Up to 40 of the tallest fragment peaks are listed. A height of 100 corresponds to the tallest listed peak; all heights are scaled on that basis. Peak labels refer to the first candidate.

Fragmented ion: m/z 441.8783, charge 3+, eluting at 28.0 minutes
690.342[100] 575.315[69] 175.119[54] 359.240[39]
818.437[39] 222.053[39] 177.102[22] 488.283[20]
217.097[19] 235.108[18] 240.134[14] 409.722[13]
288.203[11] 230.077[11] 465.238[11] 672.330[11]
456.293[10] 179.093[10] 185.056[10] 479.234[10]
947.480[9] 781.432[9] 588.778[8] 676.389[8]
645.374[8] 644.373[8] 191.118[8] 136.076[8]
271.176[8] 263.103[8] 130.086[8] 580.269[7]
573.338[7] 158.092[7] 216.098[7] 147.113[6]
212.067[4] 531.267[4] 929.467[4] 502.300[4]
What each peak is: y(1)+ 175.119, y(2)+ 288.203, y(3)+ 359.240, y(4)+ 488.283, y(5)+ 575.315, y(6)+ 690.342, y(7)+ 818.437, y(7)++ 409.722, y(8)+ 947.480, y(9)++ 531.267, y(10)++ 588.778, b(2)+ 263.103, y(1)-NH3+ 158.092, y(2)-NH3+ 271.176, y(6)-H2O+ 672.330, y(8)-H2O+ 929.467, y(8)-H2O++ 465.238, y(10)-NH3++ 580.269, a(2)+ 235.108, int DN 230.077
Candidate: FDNEKDSEAIR
Chance of being right: 0.99
Runners-up: nothing close
Chemical formula: C55H86N16O22 | Calculated monoisotopic mass: 1322.6103 Da | Precursor mass error: +2.1 ppm | Share of listed intensity explained: 67% | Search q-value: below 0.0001 | Protein match: NHL repeat-containing protein 2 (KK1_010556, A0A151TWA2) | Organism: Cajanus cajan | Neutral mass: 1322.613 Da | Residues whose order the peaks leave open: none

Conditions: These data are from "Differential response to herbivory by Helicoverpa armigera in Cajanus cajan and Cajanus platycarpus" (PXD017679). Sample: Cajanus cajan. Digestion of the proteins employed trypsin. Spectra from Q Exactive HF.